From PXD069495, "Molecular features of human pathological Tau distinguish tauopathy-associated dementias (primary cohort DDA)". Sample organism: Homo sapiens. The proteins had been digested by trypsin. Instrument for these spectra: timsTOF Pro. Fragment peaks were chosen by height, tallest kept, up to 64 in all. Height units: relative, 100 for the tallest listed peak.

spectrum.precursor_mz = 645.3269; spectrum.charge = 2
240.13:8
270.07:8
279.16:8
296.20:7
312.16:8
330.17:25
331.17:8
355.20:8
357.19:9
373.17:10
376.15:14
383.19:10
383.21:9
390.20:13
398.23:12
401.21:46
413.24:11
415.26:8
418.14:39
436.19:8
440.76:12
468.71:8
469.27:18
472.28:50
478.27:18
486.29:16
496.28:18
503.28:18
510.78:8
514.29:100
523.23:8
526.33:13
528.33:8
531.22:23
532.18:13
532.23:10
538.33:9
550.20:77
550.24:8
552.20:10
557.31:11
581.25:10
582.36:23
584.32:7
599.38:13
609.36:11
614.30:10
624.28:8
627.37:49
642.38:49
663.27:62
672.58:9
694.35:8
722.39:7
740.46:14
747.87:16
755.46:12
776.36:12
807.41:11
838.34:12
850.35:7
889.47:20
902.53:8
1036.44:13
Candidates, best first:
  TDLALILC[Propionamide]AGDN | 0.99
Chemical formula: C54H92N14O20S; Calculated monoisotopic mass: 1288.6333 Da; Precursor mass error: +4.6 ppm; Intensity explained: 47%; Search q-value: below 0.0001; From protein: Calbindin (CALB1, P05937); Location: 250-261; Species: Homo sapiens; Measured neutral mass: 1288.639 Da
Peaks accounted for:
y4	376.15
y5	550.20
y6	663.27
y7	776.36
b3	330.17
b4	401.21
b5	514.29
b6	627.37
b7	740.46
y5-H2O	532.18
b3-H2O	312.16
b4-H2O	383.19
b5-H2O	496.28
b6-H2O	609.36
a5	486.29
a6	599.38
C[Propionamide]AGD internal	418.14